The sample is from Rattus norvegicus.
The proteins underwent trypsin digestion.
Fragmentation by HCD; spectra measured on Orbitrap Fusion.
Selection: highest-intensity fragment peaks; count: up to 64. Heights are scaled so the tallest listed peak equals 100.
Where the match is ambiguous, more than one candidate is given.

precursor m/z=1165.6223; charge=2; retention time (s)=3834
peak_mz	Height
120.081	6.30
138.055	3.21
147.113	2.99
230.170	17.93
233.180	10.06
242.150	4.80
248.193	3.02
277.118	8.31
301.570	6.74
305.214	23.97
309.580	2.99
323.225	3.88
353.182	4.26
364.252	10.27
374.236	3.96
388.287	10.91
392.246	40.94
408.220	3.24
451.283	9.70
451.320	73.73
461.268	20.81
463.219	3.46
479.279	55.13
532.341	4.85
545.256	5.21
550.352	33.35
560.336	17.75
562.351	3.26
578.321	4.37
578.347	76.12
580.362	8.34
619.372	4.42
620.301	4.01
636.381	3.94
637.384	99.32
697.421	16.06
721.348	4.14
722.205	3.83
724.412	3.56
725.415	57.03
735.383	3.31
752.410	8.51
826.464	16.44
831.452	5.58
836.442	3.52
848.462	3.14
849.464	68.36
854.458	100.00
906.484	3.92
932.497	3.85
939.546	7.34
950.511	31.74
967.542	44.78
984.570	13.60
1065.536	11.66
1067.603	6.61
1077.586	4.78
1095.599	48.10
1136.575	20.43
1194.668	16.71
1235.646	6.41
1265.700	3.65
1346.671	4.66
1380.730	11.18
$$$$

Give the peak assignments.
- imm F, 120.081
- internal LQ, 242.150
- internal FE, 277.118
- whole tag, 305.214
- a1, 364.252
- b1, 392.246
- a2, 451.283
- y1, 451.320
- b2-H2O, 461.268
- internal SVFE, 463.219
- b2, 479.279
- a3, 550.352
- b3-H2O, 560.336
- y2-H2O, 562.351
- b3, 578.347
- y2, 580.362
- y3-H2O, 619.372
- y3, 637.384
- a4, 697.421
- b4, 725.415
- y4-NH3, 735.383
- y4, 752.410
- a5, 826.464
- y5-H2O, 831.452
- b5-H2O, 836.442
- y5, 849.464
- b5, 854.458
- y6-H2O, 932.497
- a6, 939.546
- y6, 950.511
- b6, 967.542
- y7, 1065.536
- a7, 1067.603
- b7-H2O, 1077.586
- b7, 1095.599
- y8, 1136.575
- b8, 1194.668
- y9, 1235.646
- b9, 1265.700
- y10-NH3, 1346.671
- b10, 1380.730

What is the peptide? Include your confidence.
(+304.21)-SSVFELQVADTPDGEK(+304.21)
Est. probability: 0.99

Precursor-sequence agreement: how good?
Theoretical m/z = 1165.6222, thus error = +0.1 ppm.

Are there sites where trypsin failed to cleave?
None present.

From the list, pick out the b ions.
b1, b2, b3, b4, b5, b6, b7, b8, b9 and b10.